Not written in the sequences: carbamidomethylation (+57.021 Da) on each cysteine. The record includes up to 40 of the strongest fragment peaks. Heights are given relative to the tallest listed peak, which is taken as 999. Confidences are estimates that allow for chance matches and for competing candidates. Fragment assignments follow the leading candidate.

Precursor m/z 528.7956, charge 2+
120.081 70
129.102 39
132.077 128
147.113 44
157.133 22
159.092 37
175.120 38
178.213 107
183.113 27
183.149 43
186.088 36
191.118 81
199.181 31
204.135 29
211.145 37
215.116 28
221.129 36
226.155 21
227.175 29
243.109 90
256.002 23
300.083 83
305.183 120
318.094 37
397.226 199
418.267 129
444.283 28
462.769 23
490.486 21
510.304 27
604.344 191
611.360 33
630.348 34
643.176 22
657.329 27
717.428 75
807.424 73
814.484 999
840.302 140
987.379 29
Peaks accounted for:
129.102: y1-18
147.113: y1
159.092: W immonium
183.149: int. PL-28
186.088: int. GQ
204.135: y2
211.145: int. PL
215.116: a3
243.109: b3
305.183: y3
397.226: int. PLW
418.267: y4
462.769: y8-18^2
604.344: y5
611.360: int. PLWIT
717.428: y6
814.484: y7
Ranked matches: {"GGQPLWITGK": "very strong, 99%"}
Formula: C49H77N13O13 | Explained intensity: 65% | Cleavages seen: 7 of 9 | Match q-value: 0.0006 | Neutral mass: 1055.577 Da

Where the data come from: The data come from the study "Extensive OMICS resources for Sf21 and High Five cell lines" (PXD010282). The study covers Spodoptera frugiperda and Trichoplusia ni. Sample conditions: strain: High Five; material: cells; extract: tryptic peptides, high pH reversed-phase prefractionated; method: MaxQuant Andromeda peak list, HCD FTMS. Digestion was done with trypsin. Fragment m/z values are singly charged equivalents where a charge could be assigned, and as recorded otherwise.